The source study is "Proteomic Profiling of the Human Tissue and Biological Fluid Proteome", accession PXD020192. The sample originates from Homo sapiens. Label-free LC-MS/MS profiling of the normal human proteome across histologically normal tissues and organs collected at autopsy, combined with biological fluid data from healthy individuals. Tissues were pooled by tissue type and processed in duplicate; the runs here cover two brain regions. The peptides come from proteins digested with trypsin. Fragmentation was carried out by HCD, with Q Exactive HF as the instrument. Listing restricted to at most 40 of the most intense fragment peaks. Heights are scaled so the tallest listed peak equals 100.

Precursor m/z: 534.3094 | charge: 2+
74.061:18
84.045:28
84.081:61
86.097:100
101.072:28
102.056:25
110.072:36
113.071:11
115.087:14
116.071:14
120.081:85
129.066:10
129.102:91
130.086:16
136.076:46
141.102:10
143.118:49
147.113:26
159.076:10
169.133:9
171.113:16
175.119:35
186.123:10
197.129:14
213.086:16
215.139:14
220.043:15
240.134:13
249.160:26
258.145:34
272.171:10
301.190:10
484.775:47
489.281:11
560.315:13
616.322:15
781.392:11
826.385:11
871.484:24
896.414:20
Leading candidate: VPDVDIKGPK, 0.90
Chemical formula: C48H82N12O15; Backbone bonds with an ion: 4 of 9; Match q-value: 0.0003; Protein's organism: Homo sapiens; Measured neutral mass: 1066.604 Da; Residues the ladder does not order: D3-K7, G8-P9
Ions assigned: y1 147.11 | y3 301.19 | y8 871.48 | y9²⁺ 484.78 | b2 197.13 | y1-H2O 129.10 | y1-NH3 130.09 | a2 169.13 | imm(K-NH3) 84.08 | imm(L/I) 86.10